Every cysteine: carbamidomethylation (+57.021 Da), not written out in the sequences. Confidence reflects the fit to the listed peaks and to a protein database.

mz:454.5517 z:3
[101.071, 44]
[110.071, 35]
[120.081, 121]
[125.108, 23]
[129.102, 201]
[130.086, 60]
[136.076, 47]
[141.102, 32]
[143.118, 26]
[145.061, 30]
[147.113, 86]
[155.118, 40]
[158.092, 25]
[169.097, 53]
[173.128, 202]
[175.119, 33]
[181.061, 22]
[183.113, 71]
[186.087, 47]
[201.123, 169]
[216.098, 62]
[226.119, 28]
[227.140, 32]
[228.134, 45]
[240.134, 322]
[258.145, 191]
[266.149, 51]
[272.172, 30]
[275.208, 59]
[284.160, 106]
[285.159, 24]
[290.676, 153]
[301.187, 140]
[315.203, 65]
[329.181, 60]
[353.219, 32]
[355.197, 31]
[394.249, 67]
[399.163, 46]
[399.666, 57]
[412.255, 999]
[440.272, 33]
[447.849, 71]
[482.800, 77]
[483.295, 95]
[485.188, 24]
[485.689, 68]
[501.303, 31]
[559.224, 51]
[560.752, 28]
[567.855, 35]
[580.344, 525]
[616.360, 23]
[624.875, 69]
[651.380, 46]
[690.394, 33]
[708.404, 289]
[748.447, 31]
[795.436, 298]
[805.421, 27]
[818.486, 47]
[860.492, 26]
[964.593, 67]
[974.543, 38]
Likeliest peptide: GAISDFESDHRK
Probability correct: 90%
Mods: none | Formula: C57H88N18O21 | Calculated mass: 1360.6371 Da | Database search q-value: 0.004
Matched peaks:
101.071  a2+
110.071  imm. H
120.081  imm. F
129.102  y1-H2O+
130.086  y1-NH3+
147.113  y1+
301.187  a4+
329.181  b4+
440.272  y3+
560.752  y9++

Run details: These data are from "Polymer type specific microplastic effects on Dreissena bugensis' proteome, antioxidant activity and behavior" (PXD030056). The sample under study is from Dreissena rostriformis bugensis. Experimental condition: material: digestive gland. Digestion of the proteins employed trypsin. Instrument: Q Exactive HF-X.